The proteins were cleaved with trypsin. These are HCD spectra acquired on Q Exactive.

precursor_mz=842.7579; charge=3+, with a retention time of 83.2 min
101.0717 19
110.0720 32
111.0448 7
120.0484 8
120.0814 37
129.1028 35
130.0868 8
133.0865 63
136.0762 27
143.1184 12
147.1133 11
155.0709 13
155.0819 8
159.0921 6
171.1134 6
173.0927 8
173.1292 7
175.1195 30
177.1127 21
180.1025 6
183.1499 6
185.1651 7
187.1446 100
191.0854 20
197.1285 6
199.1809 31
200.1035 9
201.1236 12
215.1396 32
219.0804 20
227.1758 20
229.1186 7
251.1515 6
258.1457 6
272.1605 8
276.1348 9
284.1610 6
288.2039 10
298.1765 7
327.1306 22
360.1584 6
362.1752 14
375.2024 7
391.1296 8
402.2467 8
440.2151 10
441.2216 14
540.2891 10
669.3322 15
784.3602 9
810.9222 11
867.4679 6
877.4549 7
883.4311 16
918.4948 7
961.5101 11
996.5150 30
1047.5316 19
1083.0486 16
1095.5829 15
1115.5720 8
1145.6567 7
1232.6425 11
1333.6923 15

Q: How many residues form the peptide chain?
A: 23 residues long.

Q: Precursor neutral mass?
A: Applying (m/z − 1.00728) × 3 yields 2525.252 Da.

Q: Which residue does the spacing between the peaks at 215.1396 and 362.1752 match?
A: A difference of 147.0356 is observed; it matches methionine (M) with oxidation, residue mass 147.0354.

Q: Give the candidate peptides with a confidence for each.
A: {"TLM[Oxidation]AGDSTLSTVTHVIVDEVHER": "99%"}

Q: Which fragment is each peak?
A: immonium H 110.07 | int. LS-CO 173.13 | y1 175.12 | a2 187.14 | int. M[Oxidation]A-CO 191.09 | b2-H2O 197.13 | int. LS 201.12 | b2 215.14 | int. M[Oxidation]A 219.08 | int. EV 229.12 | b3-CH4SO 298.18 | b3 362.18 | int. M[Oxidation]AGD 391.13 | y3 441.22 | y4 540.29 | y5 669.33 | y6 784.36 | y14++ 810.92 | y15++ 867.47 | y7 883.43 | y17++ 961.51 | y8 996.52 | y19++ 1047.53 | y20++ 1083.05 | y9 1095.58 | y10 1232.64 | y11 1333.69

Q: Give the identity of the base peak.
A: m/z 187.1446 is a2: the first 2 residues (TL), charge 1+, minus CO.